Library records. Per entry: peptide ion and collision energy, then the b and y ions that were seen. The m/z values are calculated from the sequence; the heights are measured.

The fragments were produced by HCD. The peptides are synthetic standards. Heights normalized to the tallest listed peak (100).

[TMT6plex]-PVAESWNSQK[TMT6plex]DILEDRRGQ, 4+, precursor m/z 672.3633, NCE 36
147.08  7 y1
204.10  2 y2
258.65  100 y4^2+
316.17  44 y5^2+
327.22  2 b1
360.20  7 y3
380.69  2 y6^2+
426.29  27 b2
486.95  1 y10^3+
493.77  87 y8^2+
497.33  29 b3
516.30  23 y4
529.63  1 y11^3+
551.29  3 y9^2+
558.64  4 y12^3+
626.37  47 b4
631.33  3 y5
658.68  3 y14^3+
687.69  7 y15^3+
713.40  43 b5
729.91  3 y10^2+
754.39  4 y17^3+
776.42  2 b16^3+
787.41  3 y18^3+
793.44  3 b10^2+
793.94  4 y11^2+
828.45  3 b17^3+
837.46  5 y12^2+
850.95  34 b11^2+
873.45  3 y7
894.48  5 y13^2+
899.48  6 b6
907.50  3 b12^2+
964.04  2 b13^2+
986.54  3 y8
987.52  3 y14^2+
1013.53  4 b7
1028.56  4 b14^2+
1031.04  4 y15^2+
1086.07  7 b15^2+
1095.56  3 y16^2+
1100.56  2 b8
1101.56  2 y9
1131.08  5 y17^2+
1180.61  4 y18^2+

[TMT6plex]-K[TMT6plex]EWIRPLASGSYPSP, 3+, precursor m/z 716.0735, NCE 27
116.07  27 y1
203.10  4 y2
300.16  41 y3
463.22  3 y4
586.37  1 b5^2+
770.47  1 b9^2+
798.98  1 b10^2+
842.50  18 b11^2+
924.03  100 b12^2+
1016.08  27 b14^2+

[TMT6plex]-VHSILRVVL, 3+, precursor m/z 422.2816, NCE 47
132.10  8 y1
231.17  13 y2
233.65  22 b2^2+
277.17  8 b3^2+
329.24  100 b1
330.24  10 y3
466.30  23 b2
468.30  2 b6^2+
486.34  16 y4
553.33  11 b3
599.42  18 y5
666.41  3 b4
712.51  3 y6
799.54  4 y7

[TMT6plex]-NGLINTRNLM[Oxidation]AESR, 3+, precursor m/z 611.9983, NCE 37
175.12  32 y1
262.15  100 y2
344.21  9 b1
391.19  4 y3
401.23  11 b2
462.23  11 y4
499.80  10 b7^2+
514.32  38 b3
547.27  1 y9^2+
556.82  8 b8^2+
627.40  23 b4
686.88  7 b10^2+
722.40  4 b11^2+
741.45  33 b5
786.92  15 b12^2+
830.44  5 b13^2+
842.49  5 b6

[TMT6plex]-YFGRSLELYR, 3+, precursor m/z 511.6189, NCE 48
175.12  100 y1
338.18  13 y2
377.22  14 b4^2+
393.23  46 b1
420.73  10 b5^2+
451.27  23 y3
477.27  6 b6^2+
497.28  2 y8^2+
540.30  19 b2
541.80  22 b7^2+
570.81  3 y9^2+
580.31  18 y4
597.32  12 b3
693.39  8 y5
780.43  14 y6
936.53  1 y7

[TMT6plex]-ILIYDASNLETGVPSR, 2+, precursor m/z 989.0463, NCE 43
175.12  24 y1
262.15  3 y2
343.25  100 b1
359.20  34 y3
456.34  76 b2
458.27  4 y4
515.29  10 y5
569.42  30 b3
616.34  24 y6
732.49  8 b4
745.38  4 y7
847.51  23 b5
858.47  5 y8
918.55  6 b6
972.51  2 y9
1005.58  5 b7
1059.54  4 y10
1119.62  6 b8
1130.58  28 y11
1245.61  5 y12
1408.67  8 y13
1521.75  5 y14
1634.84  4 y15

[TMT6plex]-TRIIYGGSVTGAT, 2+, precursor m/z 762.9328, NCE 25
120.07  3 y1
191.10  3 y2
248.12  1 y3
349.17  6 y4
448.24  1 y5
539.32  4 b8^2+
588.85  14 b9^2+
600.40  1 b3
639.37  35 b10^2+
649.32  2 y8
667.89  46 b11^2+
703.40  100 b12^2+
713.49  5 b4
812.38  2 y9
876.55  3 b5
933.57  1 b6
1077.63  2 b8
1176.69  10 b9
1277.74  4 b10
1334.76  2 b11

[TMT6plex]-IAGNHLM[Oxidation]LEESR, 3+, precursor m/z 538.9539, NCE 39
175.12  11 y1
262.15  34 y2
343.25  10 b1
361.71  58 b5^2+
391.19  10 y3
414.29  6 b2
418.25  12 b6^2+
471.31  13 b3
491.77  12 b7^2+
515.75  2 y8^2+
520.24  12 y4
548.31  2 b8^2+
585.36  100 b4
612.83  2 b9^2+
633.32  21 y5
636.80  1 y11^2+
722.41  14 b5
780.36  9 y6
893.44  3 y7

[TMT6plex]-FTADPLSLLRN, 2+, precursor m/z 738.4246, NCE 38
289.16  3 y2
377.24  16 b1
402.25  2 y3
478.29  9 b2
549.32  8 b3
664.35  100 b4
672.40  8 b10^2+
761.40  3 b5
812.50  91 y7
874.49  6 b6
927.53  2 y8
961.52  7 b7
998.56  4 y9
1074.60  3 b8
1099.61  5 y10
1187.69  3 b9

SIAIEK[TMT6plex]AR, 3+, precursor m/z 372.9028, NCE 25
175.12  3 y1
201.12  6 b2
272.16  1 b3
302.21  2 y3^2+
366.73  4 y4^2+
423.27  10 y5^2+
458.79  100 y6^2+
515.33  2 y7^2+

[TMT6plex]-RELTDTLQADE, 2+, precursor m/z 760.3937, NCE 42
148.06  13 y1
263.09  11 y2
386.27  9 b1
422.74  100 b5^2+
473.26  24 b6^2+
515.31  5 b2
529.81  10 b7^2+
593.84  12 b8^2+
628.40  2 b3
686.87  2 b10^2+
729.45  5 b4
844.47  60 b5
945.52  19 b6
1058.60  10 b7
1186.66  3 b8

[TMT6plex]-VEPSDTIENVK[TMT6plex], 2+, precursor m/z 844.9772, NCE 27
376.28  35 y1
458.28  100 b2
475.34  6 y2
589.39  18 y3
616.34  7 y9^2+
718.43  10 y4
757.39  42 b5
831.51  5 y5
858.44  4 b6
932.56  36 y6
971.52  6 b7
1047.59  3 y7
1100.57  12 b8
1134.62  4 y8
1214.61  7 b9
1231.67  74 y9
1313.68  9 b10

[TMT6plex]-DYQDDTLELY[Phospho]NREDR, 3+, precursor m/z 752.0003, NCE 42
175.12  100 y1
288.15  4 y4^2+
290.15  45 y2
345.20  74 b1
419.19  18 y3
466.68  6 y6^2+
508.26  49 b2
523.23  17 y7^2+
575.29  1 y4
587.75  2 y8^2+
636.32  36 b3
644.29  5 y9^2+
689.33  2 y5
694.81  8 y10^2+
751.35  38 b4
752.33  22 y11^2+
866.37  75 b5
932.36  5 y6
955.40  2 y14^2+
967.42  31 b6
1040.44  2 b14^2+
1045.45  3 y7
1080.50  7 b7
1174.49  2 y8
1209.55  6 b8